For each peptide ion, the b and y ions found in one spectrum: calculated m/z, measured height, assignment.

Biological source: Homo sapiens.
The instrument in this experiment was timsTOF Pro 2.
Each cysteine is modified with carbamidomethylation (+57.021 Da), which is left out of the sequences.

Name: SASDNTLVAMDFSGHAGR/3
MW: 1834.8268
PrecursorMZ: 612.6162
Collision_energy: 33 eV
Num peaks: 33
232.1404 9 y2
246.1084 8 b3
292.6486 14 y6^2+
303.1775 11 y3
361.1354 14 b4
366.1828 16 y7^2+
423.6963 26 y8^2+
440.2365 8 y4
475.1783 14 b5
489.2165 27 y9^2+
497.2579 43 y5
524.7351 21 y10^2+
574.2693 10 y11^2+
576.2260 11 b6
584.2899 76 y6
630.8113 18 y12^2+
681.3351 27 y13^2+
689.3101 4 b7
731.3583 72 y7
738.3566 32 y14^2+
788.3785 6 b8
795.8701 13 y15^2+
831.3649 13 b17^2+
839.3861 28 y16^2+
846.3853 95 y8
859.4156 4 b9
874.9047 11 y17^2+
977.4258 31 y9
1048.4629 100 y10
1105.4830 11 b11
1147.5312 32 y11
1260.6154 8 y12
1361.6631 10 y13

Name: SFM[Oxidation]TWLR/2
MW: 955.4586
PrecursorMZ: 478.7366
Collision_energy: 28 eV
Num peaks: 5
235.1077 14 b2
474.2823 4 y3
575.3300 11 y4
722.3654 100 y5
869.4338 20 y6

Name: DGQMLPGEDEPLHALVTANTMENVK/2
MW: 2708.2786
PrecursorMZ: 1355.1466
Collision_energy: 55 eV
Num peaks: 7
545.2388 63 b5
835.3978 100 y7
906.4349 57 y8
1007.4826 10 y9
1219.6351 73 y11
1290.6722 63 y12
1490.6581 42 b14

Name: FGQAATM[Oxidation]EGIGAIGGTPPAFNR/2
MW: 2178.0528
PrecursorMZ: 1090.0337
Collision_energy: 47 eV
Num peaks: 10
475.2299 100 b5
604.3202 65 y5
701.3729 85 y6
723.3130 57 b7
916.4636 71 y9
1022.4612 50 b10
1079.4827 52 b11
1100.5847 100 y11
1150.5198 45 b12
1157.6062 37 y12

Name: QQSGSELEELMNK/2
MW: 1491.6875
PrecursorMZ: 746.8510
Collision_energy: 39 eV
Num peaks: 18
257.1244 61 b2
261.1557 74 y2
344.1565 44 b3
392.1962 97 y3
505.2803 32 y4
617.2526 42 b6
634.3229 100 y5
730.3366 68 b7
763.3655 52 y6
859.3792 35 b8
876.4495 87 y7
988.4218 33 b9
1005.4921 6 y8
1092.5242 57 y9
1101.5059 66 b10
1149.5457 30 y10
1232.5464 32 b11
1236.5776 42 y11

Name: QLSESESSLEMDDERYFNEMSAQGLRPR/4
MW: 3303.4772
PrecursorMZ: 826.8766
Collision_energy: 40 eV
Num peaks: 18
399.2407 79 y7^2+
508.2769 94 y9^2+
541.3569 75 y4
545.2566 47 b5
598.3784 68 y5
629.8197 100 y11^2+
674.2991 58 b6
703.3539 73 y12^2+
761.3312 83 b7
848.3632 46 b8
927.4574 85 y15^2+
950.3993 56 b16^2+
1015.5466 20 y9
1042.4844 50 y17^2+
1108.0046 55 y18^2+
1172.5259 23 y19^2+
1272.5840 15 y21^2+
1382.5710 54 b24^2+

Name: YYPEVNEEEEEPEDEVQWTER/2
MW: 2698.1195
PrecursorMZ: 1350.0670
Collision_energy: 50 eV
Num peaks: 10
304.1616 74 y2
591.2885 74 y4
652.2977 100 b5
719.3471 55 y5
766.3406 77 b6
818.4155 76 y6
895.3832 52 b7
1024.4258 39 b8
1288.5804 83 y10
1411.5536 69 b11

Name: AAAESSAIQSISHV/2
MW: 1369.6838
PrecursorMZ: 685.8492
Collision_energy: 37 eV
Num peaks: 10
343.1612 66 b4
455.2613 44 y4
517.2253 71 b6
670.3519 41 y6
783.4359 100 y7
854.4730 50 y8
941.5051 75 y9
1028.5371 55 y10
1029.5211 27 b11
1157.5797 92 y11

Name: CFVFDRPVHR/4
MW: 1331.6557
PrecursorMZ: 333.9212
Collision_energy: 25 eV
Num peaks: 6
312.1779 19 y2
390.2172 75 y6^2+
411.2463 41 y3
463.7514 100 y7^2+
508.2990 44 y4
513.2856 60 y8^2+

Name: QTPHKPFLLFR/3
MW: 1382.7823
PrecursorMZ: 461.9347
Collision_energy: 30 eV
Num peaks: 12
322.1874 72 y2
396.7420 6 y6^2+
435.2714 66 y3
464.2252 49 b4
529.3189 57 y8^2+
548.3555 100 y4
577.8453 51 y9^2+
689.3729 48 b6
695.4239 34 y5
792.4767 81 y6
920.5717 39 y7
1057.6305 41 y8

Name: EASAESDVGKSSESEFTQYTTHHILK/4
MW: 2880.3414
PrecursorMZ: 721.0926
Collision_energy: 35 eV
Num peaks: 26
187.1441 5 y3^2+
288.1190 94 b3
373.2809 64 y3
506.7823 39 y8^2+
510.3398 27 y4
570.8116 50 y9^2+
574.7570 51 b12^2+
621.3355 40 y10^2+
647.3987 36 y5
694.8697 51 y11^2+
748.4464 41 y6
759.3910 46 y12^2+
789.3261 43 b8
802.9070 52 y13^2+
849.4941 100 y7
867.4283 56 y14^2+
871.3736 13 b17^2+
935.4029 54 b18^2+
954.4603 58 y16^2+
1012.5574 36 y8
1016.9345 45 b19^2+
1047.0186 36 y18^2+
1096.5527 59 y19^2+
1140.6160 49 y9
1197.5823 41 y21^2+
1364.5812 12 b14

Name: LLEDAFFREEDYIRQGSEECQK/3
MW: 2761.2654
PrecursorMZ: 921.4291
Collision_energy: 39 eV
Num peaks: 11
227.1754 64 b2
471.2449 88 b4
821.3623 15 y13^2+
836.4189 17 b7
965.3993 26 y8
1146.5211 90 y18^2+
1204.0345 100 y19^2+
1244.5579 65 b20^2+
1268.5559 59 y20^2+
1308.5872 48 b21^2+
1325.0979 58 y21^2+